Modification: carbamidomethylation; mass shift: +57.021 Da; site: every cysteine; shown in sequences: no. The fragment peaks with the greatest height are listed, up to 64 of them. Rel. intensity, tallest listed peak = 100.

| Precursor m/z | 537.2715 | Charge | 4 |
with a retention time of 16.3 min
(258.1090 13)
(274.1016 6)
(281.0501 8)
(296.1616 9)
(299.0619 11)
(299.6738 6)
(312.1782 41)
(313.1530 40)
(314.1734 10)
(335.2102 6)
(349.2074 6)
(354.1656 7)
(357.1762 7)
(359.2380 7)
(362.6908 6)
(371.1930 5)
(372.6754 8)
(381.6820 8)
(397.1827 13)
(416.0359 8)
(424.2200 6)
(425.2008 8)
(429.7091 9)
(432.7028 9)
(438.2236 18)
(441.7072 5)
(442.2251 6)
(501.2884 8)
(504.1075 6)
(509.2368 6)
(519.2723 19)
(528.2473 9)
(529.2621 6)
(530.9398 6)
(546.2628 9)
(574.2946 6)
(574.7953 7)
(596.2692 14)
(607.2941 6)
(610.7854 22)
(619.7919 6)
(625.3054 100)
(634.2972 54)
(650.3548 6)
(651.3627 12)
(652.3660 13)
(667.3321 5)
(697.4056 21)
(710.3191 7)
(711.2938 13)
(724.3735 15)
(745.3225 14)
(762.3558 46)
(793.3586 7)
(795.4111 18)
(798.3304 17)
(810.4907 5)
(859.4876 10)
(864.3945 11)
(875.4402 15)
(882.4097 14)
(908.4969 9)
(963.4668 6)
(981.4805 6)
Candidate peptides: {"TAHGQGTGTAVQELAVPTDHR": "secure, 99%"}
Molecular formula: C89H144N30O32; Backbone bonds with an ion: 10 of 20; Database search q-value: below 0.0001; Source protein: Aspartokinase (MXAN_4877, Q1D2T9); Location: 230-250; Neutral mass: 2145.057 Da; Residues the ladder does not order: T1-G8, T9-A10, T18-D19, H20-R21
Annotation: 312.1782 (y2), 528.2473 (y4), 625.3054 (y5), 313.1530 (y5^2), 724.3735 (y6), 362.6908 (y6^2), 795.4111 (y7), 908.4969 (y8), 519.2723 (y9^2), 710.3191 (b8), 882.4097 (b10), 441.7072 (b10^2), 981.4805 (b11), 619.7919 (b13^2), 607.2941 (y5-18), 574.2946 (y10-18^2), 793.3586 (b9-18), 397.1827 (b9-18^2), 864.3945 (b10-18), 432.7028 (b10-18^2), 963.4668 (b11-18), 546.2628 (b12-18^2), 610.7854 (b13-18^2), 667.3321 (b14-18^2), 258.1090 (int QE), 296.1616 (int ELA-18), 314.1734 (int ELA), 357.1762 (int VQE), 371.1930 (int QEL), 574.7953 (y10-18^2 iso1)

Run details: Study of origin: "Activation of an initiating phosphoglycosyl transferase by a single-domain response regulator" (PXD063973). Derived from Myxococcus xanthus DK 1622. Recorded for this sample: strain: DK1622 background; material: cells. The peptides result from digestion with trypsin. Note that the data were acquired on Orbitrap Exploris 480 with HCD fragmentation.